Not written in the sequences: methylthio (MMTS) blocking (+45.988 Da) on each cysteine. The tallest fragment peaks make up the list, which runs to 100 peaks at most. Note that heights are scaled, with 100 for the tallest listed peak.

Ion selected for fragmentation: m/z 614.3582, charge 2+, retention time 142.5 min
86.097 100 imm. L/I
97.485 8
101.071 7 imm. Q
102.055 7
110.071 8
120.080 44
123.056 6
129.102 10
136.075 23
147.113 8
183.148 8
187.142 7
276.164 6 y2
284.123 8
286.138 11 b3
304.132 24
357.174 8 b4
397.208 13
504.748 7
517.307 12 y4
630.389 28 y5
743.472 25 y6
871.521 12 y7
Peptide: GDLAQILQLTR
Assignment confidence: high, 99%
Modified residues: none | Chemical formula: C53H94N16O17 | Calculated monoisotopic mass: 1226.6983 Da | Mass error: +2.9 ppm | Bond coverage: 6 of 10 | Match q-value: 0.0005

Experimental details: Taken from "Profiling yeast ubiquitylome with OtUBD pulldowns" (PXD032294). Organism of origin: Saccharomyces cerevisiae. Sample conditions: material: whole cell lysate, affinity pulldown eluate; medium: YPD; time: mid-exponential phase. The peptides result from digestion with trypsin. MS instrument: Q Exactive.